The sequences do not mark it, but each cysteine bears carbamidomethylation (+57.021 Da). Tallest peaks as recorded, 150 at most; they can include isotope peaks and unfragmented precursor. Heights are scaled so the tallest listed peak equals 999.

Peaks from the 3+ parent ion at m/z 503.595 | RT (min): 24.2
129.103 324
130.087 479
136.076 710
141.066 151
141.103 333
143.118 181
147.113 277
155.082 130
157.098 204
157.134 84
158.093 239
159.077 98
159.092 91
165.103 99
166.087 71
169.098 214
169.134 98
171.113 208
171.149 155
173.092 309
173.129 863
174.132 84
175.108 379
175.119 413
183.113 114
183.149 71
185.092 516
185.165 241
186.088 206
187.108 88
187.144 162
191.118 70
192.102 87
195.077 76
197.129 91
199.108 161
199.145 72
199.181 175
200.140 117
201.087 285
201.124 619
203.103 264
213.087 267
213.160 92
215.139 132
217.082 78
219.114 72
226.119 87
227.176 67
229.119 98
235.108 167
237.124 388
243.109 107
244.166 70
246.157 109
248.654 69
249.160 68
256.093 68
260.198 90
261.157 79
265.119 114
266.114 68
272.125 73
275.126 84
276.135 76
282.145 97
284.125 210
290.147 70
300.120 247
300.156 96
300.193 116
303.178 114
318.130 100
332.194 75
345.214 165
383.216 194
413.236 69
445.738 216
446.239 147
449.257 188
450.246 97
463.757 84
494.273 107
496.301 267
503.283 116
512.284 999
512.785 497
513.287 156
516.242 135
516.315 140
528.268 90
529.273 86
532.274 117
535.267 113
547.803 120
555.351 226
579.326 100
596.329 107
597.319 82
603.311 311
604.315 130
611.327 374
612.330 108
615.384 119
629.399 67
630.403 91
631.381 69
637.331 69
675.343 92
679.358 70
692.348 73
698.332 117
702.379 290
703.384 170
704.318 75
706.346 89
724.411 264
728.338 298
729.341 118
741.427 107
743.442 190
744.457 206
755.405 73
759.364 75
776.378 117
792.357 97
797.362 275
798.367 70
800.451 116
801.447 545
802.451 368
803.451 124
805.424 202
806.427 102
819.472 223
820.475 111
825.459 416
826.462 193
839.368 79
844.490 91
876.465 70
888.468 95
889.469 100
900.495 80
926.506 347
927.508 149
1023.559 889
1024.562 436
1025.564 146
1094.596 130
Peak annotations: y1 (175.119); y2 (246.157); y3 (383.216); y4 (496.301); y4^2+ (248.654); y5 (611.327); y6 (724.411); y7 (825.459); y7^2+ (413.236); y8 (926.506); y8^2+ (463.757); y9 (1023.559); y9^2+ (512.284); y10 (1094.596); y10^2+ (547.803); y11^2+ (596.329); b2 (203.103); b3 (318.130); y1-17 (158.093); b2-18 (185.092); b3-18 (300.120); a2 (175.108); PTT-18 internal (282.145); DPA internal (284.125); PTT internal (300.156); PTTLD internal (528.268); y9^2+ 13C (512.785); y9^2+ 13C2 (513.287); y5 13C (612.330); y7 13C (826.462); y8 13C (927.508); y9 13C (1024.562); y9 13C2 (1025.564)
Ranked matches:
1. TTDPAPTTLDIHAR: 99%
Formula: C64H105N19O23 | Explained intensity: 32% | Backbone bonds with an ion: 12 of 13 | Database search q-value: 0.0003

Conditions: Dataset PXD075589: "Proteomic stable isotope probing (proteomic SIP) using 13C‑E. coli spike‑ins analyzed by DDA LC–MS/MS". Sample details: organism: mouse gut microbiome with Escherichia coli spike-in; material: feces peptides spiked with E. coli peptides; treatment: 13C-labeled E. coli peptide spike-in; dose: 2 atom% 13C. The proteins underwent trypsin digestion. The instrument in this experiment was Orbitrap Fusion; ions were fragmented by HCD.